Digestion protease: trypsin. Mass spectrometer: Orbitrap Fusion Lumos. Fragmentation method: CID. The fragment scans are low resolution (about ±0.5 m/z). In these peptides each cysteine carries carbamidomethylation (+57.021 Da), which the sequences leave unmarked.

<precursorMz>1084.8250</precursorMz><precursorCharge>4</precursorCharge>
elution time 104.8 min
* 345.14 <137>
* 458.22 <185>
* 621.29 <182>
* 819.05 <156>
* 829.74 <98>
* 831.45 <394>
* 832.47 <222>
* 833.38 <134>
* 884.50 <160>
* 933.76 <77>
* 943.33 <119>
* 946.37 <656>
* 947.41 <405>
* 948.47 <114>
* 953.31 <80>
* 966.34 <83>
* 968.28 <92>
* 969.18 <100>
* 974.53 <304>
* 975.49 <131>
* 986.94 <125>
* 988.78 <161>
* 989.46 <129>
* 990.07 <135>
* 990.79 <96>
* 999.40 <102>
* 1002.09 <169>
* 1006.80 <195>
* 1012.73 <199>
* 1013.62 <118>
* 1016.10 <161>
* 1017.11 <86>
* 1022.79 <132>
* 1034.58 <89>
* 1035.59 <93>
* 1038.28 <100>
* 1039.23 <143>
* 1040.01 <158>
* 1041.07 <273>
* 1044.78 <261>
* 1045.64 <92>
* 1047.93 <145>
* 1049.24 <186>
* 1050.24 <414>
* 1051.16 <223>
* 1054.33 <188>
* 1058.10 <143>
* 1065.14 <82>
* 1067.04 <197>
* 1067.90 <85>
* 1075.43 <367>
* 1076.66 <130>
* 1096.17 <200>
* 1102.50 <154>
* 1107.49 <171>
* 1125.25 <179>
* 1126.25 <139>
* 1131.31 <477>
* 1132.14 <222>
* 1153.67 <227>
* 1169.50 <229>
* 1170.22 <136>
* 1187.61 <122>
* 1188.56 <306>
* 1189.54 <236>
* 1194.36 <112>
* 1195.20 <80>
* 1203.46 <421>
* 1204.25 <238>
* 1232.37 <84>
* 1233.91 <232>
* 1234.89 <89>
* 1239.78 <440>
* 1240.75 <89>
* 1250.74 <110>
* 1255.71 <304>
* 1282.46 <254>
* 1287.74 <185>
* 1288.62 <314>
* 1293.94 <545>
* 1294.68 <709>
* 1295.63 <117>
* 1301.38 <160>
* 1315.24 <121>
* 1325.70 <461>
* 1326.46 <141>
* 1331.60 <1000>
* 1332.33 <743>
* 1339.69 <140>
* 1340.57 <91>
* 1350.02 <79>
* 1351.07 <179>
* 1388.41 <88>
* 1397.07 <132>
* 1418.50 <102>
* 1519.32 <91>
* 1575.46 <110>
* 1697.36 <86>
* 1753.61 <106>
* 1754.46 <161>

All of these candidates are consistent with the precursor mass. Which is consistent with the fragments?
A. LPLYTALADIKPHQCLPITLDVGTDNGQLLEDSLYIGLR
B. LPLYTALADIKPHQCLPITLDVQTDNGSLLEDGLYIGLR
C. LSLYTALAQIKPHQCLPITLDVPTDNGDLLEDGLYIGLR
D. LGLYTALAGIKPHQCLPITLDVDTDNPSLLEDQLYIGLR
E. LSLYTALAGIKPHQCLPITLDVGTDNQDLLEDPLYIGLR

Chosen: E (LSLYTALAGIKPHQCLPITLDVGTDNQDLLEDPLYIGLR). Ion types: b and y; matched: 18 for A, 19 for B, 21 for C, 14 for D and 32 for E.

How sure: 99%
Annotated peaks: y3 at 345.14, y4 at 458.22, y5 at 621.29, y7 at 831.45, y7 isotope at 832.47, y8 at 946.37, y8 isotope at 947.41, y17^2+ at 966.34, y18^2+ at 1016.10, b29^3+ at 1050.24, y9 at 1075.43, b20^2+ at 1096.17, b21^2+ at 1153.67, y10 at 1188.56, y10 isotope at 1189.54, b22^2+ at 1203.46, b35^3+ at 1293.94, b36^3+ at 1331.60, b25^2+ at 1339.69, b26^2+ at 1397.07, b32^2+ at 1753.61